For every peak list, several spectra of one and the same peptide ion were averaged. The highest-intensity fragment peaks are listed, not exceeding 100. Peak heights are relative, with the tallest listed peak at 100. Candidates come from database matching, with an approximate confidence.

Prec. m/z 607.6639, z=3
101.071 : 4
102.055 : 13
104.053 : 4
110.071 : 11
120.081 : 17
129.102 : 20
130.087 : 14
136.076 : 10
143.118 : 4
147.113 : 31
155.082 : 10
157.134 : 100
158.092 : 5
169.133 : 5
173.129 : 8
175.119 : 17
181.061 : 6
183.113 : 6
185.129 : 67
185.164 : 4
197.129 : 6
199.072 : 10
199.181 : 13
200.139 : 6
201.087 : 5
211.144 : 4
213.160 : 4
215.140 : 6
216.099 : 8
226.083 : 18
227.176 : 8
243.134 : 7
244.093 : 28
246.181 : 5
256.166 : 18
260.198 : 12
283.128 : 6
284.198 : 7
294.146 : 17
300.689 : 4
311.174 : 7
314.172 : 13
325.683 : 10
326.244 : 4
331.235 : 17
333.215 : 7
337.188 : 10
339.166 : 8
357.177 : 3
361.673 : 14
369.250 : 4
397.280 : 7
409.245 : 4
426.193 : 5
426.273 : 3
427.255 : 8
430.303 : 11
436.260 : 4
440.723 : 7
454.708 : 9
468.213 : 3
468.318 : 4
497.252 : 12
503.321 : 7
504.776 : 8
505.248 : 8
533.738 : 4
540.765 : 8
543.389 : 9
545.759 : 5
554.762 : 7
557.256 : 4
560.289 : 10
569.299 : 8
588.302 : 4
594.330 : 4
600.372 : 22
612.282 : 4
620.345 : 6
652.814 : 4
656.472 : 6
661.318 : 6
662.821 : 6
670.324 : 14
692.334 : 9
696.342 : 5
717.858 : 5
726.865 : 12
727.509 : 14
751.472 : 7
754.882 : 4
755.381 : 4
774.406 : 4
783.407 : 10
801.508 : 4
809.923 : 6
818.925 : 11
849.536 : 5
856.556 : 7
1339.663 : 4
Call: ALALLSDEGLSLPGISVK with a potassium ion in place of a proton (+37.956 Da) (unlocalised) - very strong, 99%
Protein match: Protein YecM (yecM, P52007)
Location: 129-146
Protein's organism: Escherichia coli
Marked peaks: 102.06 [imm(E)], 129.10 [y1-H2O], 130.09 [y1-NH3], 147.11 [y1], 157.13 [a2], 185.13 [b2], 215.14 [y4-NH3++], 246.18 [y2], 256.17 [b3], 300.69 [y6++], 333.22 [y3], 369.25 [b4], 503.32 [y5], 600.37 [y6], 661.32 [y13-H2O++], 670.32 [y13++], 717.86 [y14-H2O++], 726.87 [y14++], 774.41 [y15-H2O++], 783.41 [y15++], 809.92 [y16-H2O++], 818.93 [y16++], 1339.66 [y13]

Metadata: The biological source of the sample is Escherichia coli. The experiment used HCD for fragmentation.